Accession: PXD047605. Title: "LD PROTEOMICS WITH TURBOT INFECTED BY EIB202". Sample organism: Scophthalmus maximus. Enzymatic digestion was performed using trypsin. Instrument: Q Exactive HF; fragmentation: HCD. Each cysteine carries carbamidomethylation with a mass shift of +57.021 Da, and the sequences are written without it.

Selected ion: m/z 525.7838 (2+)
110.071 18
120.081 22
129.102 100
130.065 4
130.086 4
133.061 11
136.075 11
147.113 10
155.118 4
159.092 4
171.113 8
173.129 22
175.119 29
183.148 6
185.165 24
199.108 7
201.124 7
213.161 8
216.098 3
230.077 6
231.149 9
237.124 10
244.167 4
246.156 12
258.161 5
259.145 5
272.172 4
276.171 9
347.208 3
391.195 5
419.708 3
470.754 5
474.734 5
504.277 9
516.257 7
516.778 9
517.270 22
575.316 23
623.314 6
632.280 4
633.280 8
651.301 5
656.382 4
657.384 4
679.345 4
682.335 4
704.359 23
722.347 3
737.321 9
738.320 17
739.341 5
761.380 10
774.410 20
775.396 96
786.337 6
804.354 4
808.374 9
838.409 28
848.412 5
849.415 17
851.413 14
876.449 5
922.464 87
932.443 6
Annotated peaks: 175.119 [y1 +R] | 391.195 [y3 +TD] | 504.277 [y4 +I] | 575.316 [y5 +A] | 704.359 [y6 +E] | 775.396 [y7 +A] | 922.464 [y8 +F] | 276.171 [b2 +KF] | 347.208 [b3 +A] | 876.449 [b8] | 258.161 [b2-H2O] | 259.145 [b2-NH3] | 516.778 [precursor-H2O++] | 517.270 [precursor-NH3++] | 120.081 [imm(F)]
Match: KFAEAITDR, high
Modified residues: none; Monoisotopic mass: 1049.5506 Da; Precursor mass error: +2.4 ppm; Backbone bonds with an ion: 7 of 8; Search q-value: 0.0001